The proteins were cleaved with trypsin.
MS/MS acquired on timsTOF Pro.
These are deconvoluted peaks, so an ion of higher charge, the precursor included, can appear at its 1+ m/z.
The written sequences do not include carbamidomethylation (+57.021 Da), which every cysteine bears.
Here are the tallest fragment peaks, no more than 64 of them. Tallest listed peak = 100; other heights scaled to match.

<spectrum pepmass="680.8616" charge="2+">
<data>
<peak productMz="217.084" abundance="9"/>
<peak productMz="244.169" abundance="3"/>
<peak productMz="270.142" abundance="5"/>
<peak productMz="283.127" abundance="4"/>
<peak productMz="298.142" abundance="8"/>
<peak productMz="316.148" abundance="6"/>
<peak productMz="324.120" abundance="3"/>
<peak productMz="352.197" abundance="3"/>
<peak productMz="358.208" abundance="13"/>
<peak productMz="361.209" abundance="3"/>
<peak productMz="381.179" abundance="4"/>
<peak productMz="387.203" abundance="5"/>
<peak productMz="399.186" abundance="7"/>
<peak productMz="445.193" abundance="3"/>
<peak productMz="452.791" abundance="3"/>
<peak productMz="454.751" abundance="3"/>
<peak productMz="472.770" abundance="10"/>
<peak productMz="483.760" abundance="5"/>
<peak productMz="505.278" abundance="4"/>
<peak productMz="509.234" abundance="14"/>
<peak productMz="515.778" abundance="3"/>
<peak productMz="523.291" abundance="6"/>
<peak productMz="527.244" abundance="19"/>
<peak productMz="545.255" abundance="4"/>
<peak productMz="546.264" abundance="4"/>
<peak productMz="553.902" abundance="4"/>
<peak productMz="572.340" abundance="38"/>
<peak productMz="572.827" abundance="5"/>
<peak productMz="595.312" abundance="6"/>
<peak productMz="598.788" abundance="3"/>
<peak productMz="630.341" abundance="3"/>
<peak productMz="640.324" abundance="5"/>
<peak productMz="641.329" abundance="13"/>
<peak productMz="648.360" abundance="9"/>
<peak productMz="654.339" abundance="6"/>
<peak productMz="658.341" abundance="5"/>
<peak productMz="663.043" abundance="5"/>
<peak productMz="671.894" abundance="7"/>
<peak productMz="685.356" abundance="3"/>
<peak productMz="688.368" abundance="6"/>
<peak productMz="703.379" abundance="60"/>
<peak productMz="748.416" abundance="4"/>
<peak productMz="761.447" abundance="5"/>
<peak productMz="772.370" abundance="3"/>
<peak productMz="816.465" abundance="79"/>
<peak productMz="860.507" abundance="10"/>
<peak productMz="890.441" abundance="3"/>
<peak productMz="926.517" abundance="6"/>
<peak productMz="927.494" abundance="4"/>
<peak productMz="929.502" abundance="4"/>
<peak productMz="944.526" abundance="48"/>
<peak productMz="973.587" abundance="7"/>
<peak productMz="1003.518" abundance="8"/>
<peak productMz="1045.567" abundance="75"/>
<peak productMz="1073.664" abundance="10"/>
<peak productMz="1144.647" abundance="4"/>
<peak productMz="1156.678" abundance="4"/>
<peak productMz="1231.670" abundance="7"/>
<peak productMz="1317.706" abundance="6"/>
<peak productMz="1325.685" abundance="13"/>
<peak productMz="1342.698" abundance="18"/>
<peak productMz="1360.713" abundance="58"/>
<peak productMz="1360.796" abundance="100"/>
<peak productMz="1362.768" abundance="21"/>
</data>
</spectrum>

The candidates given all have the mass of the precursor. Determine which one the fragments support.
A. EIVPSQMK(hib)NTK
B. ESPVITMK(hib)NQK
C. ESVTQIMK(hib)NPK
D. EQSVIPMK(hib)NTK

The answer is C. b and y ions that find a matching peak: 2 for A, 4 for B, 18 for C and 2 for D.

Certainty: high, 90%
Peaks accounted for:
y2 +PK: 244.169
y3 +N: 358.208
y4 +K(hib): 572.340
y5 +M: 703.379
y5 2+: 352.197
y6 +I: 816.465
y7 +Q: 944.526
y7 2+: 472.770
y8 +T: 1045.567
y8 2+: 523.291
y9 +V: 1144.647
y9 2+: 572.827
y10 +S: 1231.670
b2 +ES: 217.084
b3 +V: 316.148
b5 +TQ: 545.255
b6 +I: 658.341
b8 +MK(hib): 1003.518
y7-NH3: 927.494
b3-H2O: 298.142
b4-H2O: 399.186
b5-H2O: 527.244
b6-H2O: 640.324
b7-NH3: 772.370
parent: 1360.713